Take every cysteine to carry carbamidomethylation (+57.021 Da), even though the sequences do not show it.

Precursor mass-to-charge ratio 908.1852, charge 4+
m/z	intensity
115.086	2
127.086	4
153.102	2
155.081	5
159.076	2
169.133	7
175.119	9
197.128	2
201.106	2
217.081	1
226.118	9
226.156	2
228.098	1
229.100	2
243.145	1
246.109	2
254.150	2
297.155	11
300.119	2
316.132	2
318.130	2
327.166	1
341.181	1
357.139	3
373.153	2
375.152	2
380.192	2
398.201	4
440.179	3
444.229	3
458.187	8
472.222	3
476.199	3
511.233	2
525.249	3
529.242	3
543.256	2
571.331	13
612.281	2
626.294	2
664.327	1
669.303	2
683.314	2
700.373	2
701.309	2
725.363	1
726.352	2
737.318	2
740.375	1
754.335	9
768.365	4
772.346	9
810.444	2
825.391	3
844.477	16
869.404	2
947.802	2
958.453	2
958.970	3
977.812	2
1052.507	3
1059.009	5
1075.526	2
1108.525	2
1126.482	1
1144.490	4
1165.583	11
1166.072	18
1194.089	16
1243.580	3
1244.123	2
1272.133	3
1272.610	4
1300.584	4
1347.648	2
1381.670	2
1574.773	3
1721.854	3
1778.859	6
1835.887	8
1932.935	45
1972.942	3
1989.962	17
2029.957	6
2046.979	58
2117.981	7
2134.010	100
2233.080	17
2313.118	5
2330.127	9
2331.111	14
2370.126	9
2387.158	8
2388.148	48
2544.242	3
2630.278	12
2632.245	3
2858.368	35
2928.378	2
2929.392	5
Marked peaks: 127.086 int GP-CO | 155.081 int GP | 159.076 b2 | 169.133 int PV-CO | 175.119 y1 | 197.128 int PV | 201.106 int PM-CO | 217.081 int SE | 226.118 int PQ | 228.098 b3-H2O | 229.100 int PM | 243.145 int NK | 246.109 b3 | 254.150 int VGP | 297.155 int PQA | 300.119 int SET-H2O | 316.132 int PMS | 318.130 int SET | 327.166 int TPQ | 341.181 int GPVS | 357.139 b4-H2O | 373.153 int PMSG | 375.152 b4 | 398.201 int TPQA | 458.187 b5-H2O | 472.222 int PMSGV | 476.199 b5 | 525.249 int PQAPM | 529.242 int PMSGVG | 571.331 y5 | 612.281 int PQAPMS | 700.373 y6 | 701.309 b7 | 754.335 b8-H2O | 772.346 b8 | 869.404 b9 | 958.453 y19-NH3(2+) | 1059.009 y22-NH3(2+) | 1108.525 y23-NH3(2+) | 1126.482 b12-H2O | 1144.490 b12 | 1165.583 y24(2+) | 1194.089 y25(2+) | 1272.133 y27(2+) | 1300.584 b14 | 1574.773 y15 | 1721.854 y16 | 1778.859 y17 | 1835.887 y18 | 1932.935 y19 | 1972.942 y20-NH3 | 1989.962 y20 | 2029.957 y21-NH3 | 2046.979 y21 | 2134.010 y22 | 2233.080 y23 | 2313.118 y24-NH3 | 2330.127 y24 | 2331.111 y24+i | 2370.126 y25-NH3 | 2387.158 y25 | 2630.278 y28 | 2858.368 y30 | 2929.392 y31
Match: TGSETPQAPMSGVGPVSGGPGGFGRGSQGANFEGPNKR
Posterior probability: 0.99
Molecular formula: C152H237N49O53S; Monoisotopic mass: 3628.7077 Da; Error: +1.1 ppm; Matched intensity: 78%; Precursor neutral mass: 3628.712 Da; Order taken from the database: T1-G2, P6-Q7, G24-F32, G34-K37

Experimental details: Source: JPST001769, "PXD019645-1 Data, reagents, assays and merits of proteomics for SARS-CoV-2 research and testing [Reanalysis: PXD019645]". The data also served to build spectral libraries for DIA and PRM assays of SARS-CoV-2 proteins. The proteins were cleaved with trypsin. MS used: Orbitrap Fusion Lumos.